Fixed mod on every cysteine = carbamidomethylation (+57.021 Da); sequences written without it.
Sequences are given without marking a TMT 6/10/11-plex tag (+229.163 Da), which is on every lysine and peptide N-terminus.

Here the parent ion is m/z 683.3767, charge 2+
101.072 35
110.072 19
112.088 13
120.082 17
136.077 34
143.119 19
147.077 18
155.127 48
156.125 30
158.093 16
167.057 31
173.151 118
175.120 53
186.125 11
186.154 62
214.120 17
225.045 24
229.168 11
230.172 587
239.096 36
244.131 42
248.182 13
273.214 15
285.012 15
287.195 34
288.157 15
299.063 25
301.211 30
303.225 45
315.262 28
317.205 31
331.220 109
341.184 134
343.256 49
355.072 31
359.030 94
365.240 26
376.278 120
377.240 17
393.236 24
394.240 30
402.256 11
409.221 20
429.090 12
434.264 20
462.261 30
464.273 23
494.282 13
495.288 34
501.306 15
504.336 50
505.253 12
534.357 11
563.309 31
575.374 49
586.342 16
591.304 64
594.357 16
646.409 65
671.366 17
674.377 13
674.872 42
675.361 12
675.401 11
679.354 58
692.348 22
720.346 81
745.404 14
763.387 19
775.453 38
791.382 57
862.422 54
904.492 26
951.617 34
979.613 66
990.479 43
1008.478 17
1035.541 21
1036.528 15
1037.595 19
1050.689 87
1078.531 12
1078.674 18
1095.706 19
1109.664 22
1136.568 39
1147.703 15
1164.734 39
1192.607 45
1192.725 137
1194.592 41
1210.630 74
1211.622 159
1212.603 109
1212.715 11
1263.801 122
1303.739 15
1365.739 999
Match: TMEEAAQK (prob. 99%)
Elemental formula: C52[13C]8H102N12[15N]2O19S; Error: +1.0 ppm; Cleavages seen: 7 of 7; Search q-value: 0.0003; Protein: Succinate--CoA ligase [ADP-forming] subunit beta (sucC, Q0KE75); Position in protein: 373-380; Taxon: Cupriavidus necator; Precursor neutral mass: 1364.739 Da; Specificity: one end was not made by the enzyme; Order taken from the database: none
Fragment ions: 376.278 -> y1 | 504.336 -> y2 | 575.374 -> y3 | 646.409 -> y4 | 775.453 -> y5 | 904.492 -> y6 | 1035.541 -> y7 | 331.220 -> b1 | 462.261 -> b2 | 591.304 -> b3 | 720.346 -> b4 | 791.382 -> b5 | 862.422 -> b6 | 990.479 -> b7 | 303.225 -> a1 | 434.264 -> a2 | 563.309 -> a3 | 692.348 -> a4 | 763.387 -> a5 | 674.377 -> precursor-H2O++ | 674.872 -> precursor-NH3++ | 101.072 -> immonium Q | 230.172 -> intact tag

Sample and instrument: Organism of origin: Cupriavidus necator H16. Experimental condition: strain: H16; material: cells. The protease here was trypsin. These spectra were measured on Q Exactive. Where isotope peaks gave a fragment's charge, it was converted to its singly charged m/z.